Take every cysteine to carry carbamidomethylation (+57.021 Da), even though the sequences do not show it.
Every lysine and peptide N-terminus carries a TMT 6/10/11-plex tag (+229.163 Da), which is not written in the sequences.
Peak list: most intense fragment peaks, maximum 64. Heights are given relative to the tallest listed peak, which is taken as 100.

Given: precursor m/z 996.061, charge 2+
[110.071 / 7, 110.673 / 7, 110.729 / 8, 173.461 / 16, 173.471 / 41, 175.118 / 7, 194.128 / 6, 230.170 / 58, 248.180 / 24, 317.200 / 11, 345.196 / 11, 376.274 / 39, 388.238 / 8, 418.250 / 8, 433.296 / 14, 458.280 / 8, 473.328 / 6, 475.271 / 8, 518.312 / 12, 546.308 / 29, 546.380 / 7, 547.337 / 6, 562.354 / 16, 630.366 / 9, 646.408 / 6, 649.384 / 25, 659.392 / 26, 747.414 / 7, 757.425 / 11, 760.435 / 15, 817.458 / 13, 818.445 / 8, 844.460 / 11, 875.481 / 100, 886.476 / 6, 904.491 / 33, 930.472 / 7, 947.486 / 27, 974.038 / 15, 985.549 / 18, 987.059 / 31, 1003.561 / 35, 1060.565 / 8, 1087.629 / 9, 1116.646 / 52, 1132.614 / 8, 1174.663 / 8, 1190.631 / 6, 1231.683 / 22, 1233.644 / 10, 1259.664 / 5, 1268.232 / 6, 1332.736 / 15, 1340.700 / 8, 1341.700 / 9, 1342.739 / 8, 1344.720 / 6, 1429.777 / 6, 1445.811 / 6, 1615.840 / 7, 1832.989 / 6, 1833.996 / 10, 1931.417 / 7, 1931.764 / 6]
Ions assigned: 230.17 is whole tag | 317.20 is b1 | 376.27 is y1 | 418.25 is b2 | 475.27 is b3 | 518.31 is a4 | 546.31 is b4 | 562.35 is y2 | 649.38 is y3 | 659.39 is b5 | 760.44 is b6 | 817.46 is b7 | 875.48 is y5 | 886.48 is b8-H2O | 904.49 is b8 | 985.55 is b9-H2O | 987.06 is parent-H2O 2+ | 1003.56 is b9 | 1087.63 is y7 | 1116.65 is b10 | 1174.66 is y8 | 1231.68 is y9 | 1332.74 is y10 | 1342.74 is b12 | 1429.78 is b13 | 1445.81 is y11 | 1615.84 is b14
First choice: STGALTGSVLPESWK
Probability correct: 0.99
Competing matches: none close
Modified residues: only the fixed ones
Theoretical neutral mass: 1990.1141 Da
Organism: Chaetomium thermophilum
Measured neutral mass: 1990.107 Da

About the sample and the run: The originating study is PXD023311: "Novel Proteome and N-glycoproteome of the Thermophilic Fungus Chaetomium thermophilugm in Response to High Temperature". organism=Thermochaetoides thermophila. Experimental condition: strain: CGMCC 3.17990; material: mycelium; medium: CCM medium; time: 3 days growth; temperature: 30, 50 and 55 °C mixed in one TMT set; fraction: 14. Protein digestion was performed with trypsin. The peptide ions were fragmented by HCD; the mass spectrometer was Q Exactive Plus.